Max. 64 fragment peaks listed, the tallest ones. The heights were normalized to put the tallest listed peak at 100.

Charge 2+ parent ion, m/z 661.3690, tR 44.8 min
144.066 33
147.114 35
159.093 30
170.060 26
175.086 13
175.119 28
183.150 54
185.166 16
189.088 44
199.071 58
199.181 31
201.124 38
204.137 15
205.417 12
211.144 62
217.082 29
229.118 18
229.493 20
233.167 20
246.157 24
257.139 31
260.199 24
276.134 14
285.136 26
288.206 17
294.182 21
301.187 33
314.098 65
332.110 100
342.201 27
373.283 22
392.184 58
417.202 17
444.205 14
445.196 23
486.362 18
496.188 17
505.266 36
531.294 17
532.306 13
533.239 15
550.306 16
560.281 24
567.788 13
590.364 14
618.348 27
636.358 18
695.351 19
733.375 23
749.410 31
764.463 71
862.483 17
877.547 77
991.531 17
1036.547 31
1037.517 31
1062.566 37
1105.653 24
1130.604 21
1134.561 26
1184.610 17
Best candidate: DTDIIYDLLLK
Estimated confidence: almost certain, 99%
Mods: none
Elemental formula: C61H100N12O20
Backbone bonds with an ion: 8 of 10
Precursor neutral mass: 1320.723 Da
Order taken from the database: D1-T2, Y6-D7
Assigned peaks:
144.066 33 ?
147.114 35 y1
159.093 30 ?
170.060 26 ?
175.086 13 ?
175.119 28 ?
183.150 54 ?
185.166 16 ?
189.088 44 a2
199.071 58 b2-H2O
199.181 31 ?
201.124 38 ?
204.137 15 ?
205.417 12 ?
211.144 62 ?
217.082 29 b2
229.118 18 ?
229.493 20 ?
233.167 20 ?
246.157 24 ?
257.139 31 ?
260.199 24 y2
276.134 14 ?
285.136 26 ?
288.206 17 ?
294.182 21 ?
301.187 33 ?
314.098 65 b3-H2O
332.110 100 b3
342.201 27 internal DII
373.283 22 y3
392.184 58 internal IYD
417.202 17 a4
444.205 14 ?
445.196 23 b4
486.362 18 y4
496.188 17 ?
505.266 36 internal DIIY
531.294 17 ?
532.306 13 ?
533.239 15 ?
550.306 16 ?
560.281 24 ?
567.788 13 ?
590.364 14 ?
618.348 27 ?
636.358 18 ?
695.351 19 ?
733.375 23 ?
749.410 31 ?
764.463 71 y6
862.483 17 ?
877.547 77 y7
991.531 17 ?
1036.547 31 ?
1037.517 31 ?
1062.566 37 ?
1105.653 24 y9
1130.604 21 ?
1134.561 26 ?
1184.610 17 ?

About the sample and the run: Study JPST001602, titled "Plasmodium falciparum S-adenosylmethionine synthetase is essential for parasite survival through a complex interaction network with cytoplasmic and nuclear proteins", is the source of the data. Sample details: organism: Plasmodium falciparum; strain: NF54; extract: streptavidin pull-down of biotinylated proteins; method: nanoLC-MS/MS Orbitrap Exploris 480 DDA positive mode. The protease here was trypsin. The fragmentation method was HCD.